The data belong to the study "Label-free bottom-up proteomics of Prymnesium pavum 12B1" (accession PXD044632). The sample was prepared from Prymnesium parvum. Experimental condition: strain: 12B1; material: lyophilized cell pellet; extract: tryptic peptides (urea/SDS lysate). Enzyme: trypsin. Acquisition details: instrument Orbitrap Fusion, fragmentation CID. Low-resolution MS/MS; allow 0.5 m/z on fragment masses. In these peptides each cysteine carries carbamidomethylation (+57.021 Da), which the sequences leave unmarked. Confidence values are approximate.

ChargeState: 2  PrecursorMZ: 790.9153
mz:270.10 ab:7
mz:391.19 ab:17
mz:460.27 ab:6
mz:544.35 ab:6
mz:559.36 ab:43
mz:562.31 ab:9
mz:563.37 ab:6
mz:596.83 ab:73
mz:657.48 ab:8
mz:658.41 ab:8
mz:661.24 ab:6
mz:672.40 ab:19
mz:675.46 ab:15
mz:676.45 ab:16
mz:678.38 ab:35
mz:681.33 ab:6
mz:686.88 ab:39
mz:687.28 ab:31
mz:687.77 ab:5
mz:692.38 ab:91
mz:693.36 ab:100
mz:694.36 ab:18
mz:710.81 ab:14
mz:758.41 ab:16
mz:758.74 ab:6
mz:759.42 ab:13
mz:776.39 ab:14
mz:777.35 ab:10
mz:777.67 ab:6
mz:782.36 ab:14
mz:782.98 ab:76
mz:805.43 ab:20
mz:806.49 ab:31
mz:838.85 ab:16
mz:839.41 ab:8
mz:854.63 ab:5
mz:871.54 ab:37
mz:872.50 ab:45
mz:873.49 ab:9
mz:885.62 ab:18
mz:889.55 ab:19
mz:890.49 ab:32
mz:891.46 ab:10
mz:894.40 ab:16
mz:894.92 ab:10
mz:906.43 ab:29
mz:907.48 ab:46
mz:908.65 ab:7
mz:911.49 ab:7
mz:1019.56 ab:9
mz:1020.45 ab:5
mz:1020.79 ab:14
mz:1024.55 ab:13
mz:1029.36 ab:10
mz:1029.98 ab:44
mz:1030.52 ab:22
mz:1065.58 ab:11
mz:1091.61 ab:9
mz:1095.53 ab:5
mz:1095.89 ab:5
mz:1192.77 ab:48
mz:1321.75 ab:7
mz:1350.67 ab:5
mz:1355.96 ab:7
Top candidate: FITEALTLPEAYGR
Assignment confidence: 0.90
Alternative assignments: none found
PTMs: none
Elemental formula: C73H113N17O22
Theoretical neutral mass: 1579.8246 Da
Precursor mass error: -5.4 ppm
Share of listed intensity explained: 22%
Bond coverage: 4 of 13
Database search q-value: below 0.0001
From protein: NmrA-like domain-containing protein (AB1Y20_003022, A0AB34JDD6)
Position in protein: 234-247
Neutral mass: 1579.816 Da
Stretches of unproven order: F1-A5, P9-R14
Annotation:
ion	m/z
b5-H2O	544.35
b5	562.31
b6-H2O	657.48
b6	675.46
y6	692.38
b7-H2O	758.41
b7	776.39
y7	805.43
b8-H2O	871.54
b8	889.55
y8	906.43
y9	1019.56
y9 13C	1020.45
a12	1321.75